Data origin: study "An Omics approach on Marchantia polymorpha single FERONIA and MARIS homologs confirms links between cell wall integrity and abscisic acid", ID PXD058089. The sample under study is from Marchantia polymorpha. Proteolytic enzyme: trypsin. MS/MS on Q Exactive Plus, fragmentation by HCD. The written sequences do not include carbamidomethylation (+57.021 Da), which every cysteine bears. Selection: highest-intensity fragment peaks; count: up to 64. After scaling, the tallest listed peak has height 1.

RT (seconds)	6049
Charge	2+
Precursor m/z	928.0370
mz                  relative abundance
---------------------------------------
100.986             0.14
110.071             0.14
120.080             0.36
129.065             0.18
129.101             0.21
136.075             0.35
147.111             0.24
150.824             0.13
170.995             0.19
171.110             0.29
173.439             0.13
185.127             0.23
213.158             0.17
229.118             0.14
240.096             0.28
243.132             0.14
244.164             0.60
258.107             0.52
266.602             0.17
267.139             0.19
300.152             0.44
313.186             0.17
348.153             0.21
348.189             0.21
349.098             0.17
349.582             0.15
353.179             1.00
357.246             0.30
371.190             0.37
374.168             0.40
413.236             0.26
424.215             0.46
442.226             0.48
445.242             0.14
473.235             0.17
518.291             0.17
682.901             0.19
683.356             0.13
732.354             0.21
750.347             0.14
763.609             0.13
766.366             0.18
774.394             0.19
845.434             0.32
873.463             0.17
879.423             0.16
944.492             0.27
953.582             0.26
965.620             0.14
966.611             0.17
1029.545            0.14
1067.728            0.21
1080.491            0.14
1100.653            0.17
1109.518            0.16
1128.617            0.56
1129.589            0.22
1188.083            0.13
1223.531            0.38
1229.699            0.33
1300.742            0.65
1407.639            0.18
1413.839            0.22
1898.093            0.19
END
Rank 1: EQLAIAEFAEALLVIPK (confidence 99%)
Monoisotopic mass: 1854.0503 Da | Mass error: +5.0 ppm | Measured neutral mass: 1854.059 Da | Stretches of unproven order: E1-Q2, F8-V14
Fragment annotation:
m/z 120.080: immonium F
m/z 129.101: y1-18
m/z 147.111: y1
m/z 240.096: b2-18
m/z 244.164: y2
m/z 258.107: b2
m/z 313.186: int QLA
m/z 348.153: int AEF
m/z 353.179: b3-18
m/z 357.246: y3
m/z 371.190: b3
m/z 424.215: b4-18
m/z 442.226: b4
m/z 1100.653: y10
m/z 1229.699: y11
m/z 1300.742: y12